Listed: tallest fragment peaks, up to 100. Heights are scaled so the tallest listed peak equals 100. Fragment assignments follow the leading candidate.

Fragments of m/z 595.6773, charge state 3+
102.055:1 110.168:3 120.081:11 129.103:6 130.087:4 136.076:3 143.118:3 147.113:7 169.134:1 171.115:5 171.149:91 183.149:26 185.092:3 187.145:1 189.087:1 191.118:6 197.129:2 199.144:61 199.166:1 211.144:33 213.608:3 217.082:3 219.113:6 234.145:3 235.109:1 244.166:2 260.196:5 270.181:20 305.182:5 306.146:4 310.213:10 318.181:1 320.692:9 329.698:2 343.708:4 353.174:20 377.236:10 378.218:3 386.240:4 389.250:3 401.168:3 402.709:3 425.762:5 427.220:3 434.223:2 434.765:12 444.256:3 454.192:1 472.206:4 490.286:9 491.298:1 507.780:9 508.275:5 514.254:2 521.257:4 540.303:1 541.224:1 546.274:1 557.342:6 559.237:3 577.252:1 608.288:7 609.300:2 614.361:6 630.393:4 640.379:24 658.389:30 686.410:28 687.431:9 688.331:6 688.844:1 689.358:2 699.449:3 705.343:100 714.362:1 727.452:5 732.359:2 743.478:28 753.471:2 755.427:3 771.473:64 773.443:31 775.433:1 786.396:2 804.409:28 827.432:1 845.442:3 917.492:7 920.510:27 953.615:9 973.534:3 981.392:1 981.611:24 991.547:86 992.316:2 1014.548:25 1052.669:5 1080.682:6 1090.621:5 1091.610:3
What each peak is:
147.113  y1
234.145  y2
305.182  y3
434.223  y4
521.257  y5
608.288  y6
705.343  y7
353.174  y7 2+
804.409  y8
402.709  y8 2+
917.492  y9
1014.548  y10
507.780  y10 2+
444.256  b4
557.342  b5
658.389  b6
329.698  b6 2+
771.473  b7
386.240  b7 2+
434.765  b8 2+
981.611  b9
1080.682  b10
129.103  y1-H2O
130.087  y1-NH3
786.396  y8-H2O
640.379  b6-H2O
320.692  b6-H2O 2+
377.236  b7-H2O 2+
425.762  b8-H2O 2+
630.393  a6
743.478  a7
953.615  a9
169.134  internal VP-CO
183.149  internal LP-CO
185.092  internal PS
189.087  internal SE-CO
197.129  internal VP
211.144  internal LP
217.082  internal SE
310.213  internal PIV
401.168  internal PSSE
472.206  internal PSSEA
559.237  internal PSSEAS
102.055  immonium E
Interpretation: RISSLTLPIVPSSEASK
Posterior probability: 99%
Chemical formula: C78H137N21O26
Error: +3.2 ppm
Matched intensity: 53%
Cleavages seen: 13 of 16
From protein: Gamma-aminobutyric acid receptor subunit alpha-6 (Gabra6, P16305)
Neutral mass: 1784.010 Da
Order not fixed by the main ion series: R1-S4
Further peaks fit a co-eluting peptide: VVAFSPVTELK, 2+, precursor 595.35. Ions: b2 199.144, y2 260.196, b3 270.181, y4 490.286, y6 686.410, y7 773.443, y8 920.510, y9 991.547, y10 1090.621

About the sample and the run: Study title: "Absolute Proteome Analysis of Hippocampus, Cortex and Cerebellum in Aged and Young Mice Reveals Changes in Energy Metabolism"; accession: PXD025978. The specimen is from Mus musculus. Sample conditions: strain: C57BL/10J; extract: SDS lysate, MED FASP LysC and trypsin digest. Enzyme: trypsin. Instrument used: Q Exactive HF. Fragmentation used: HCD.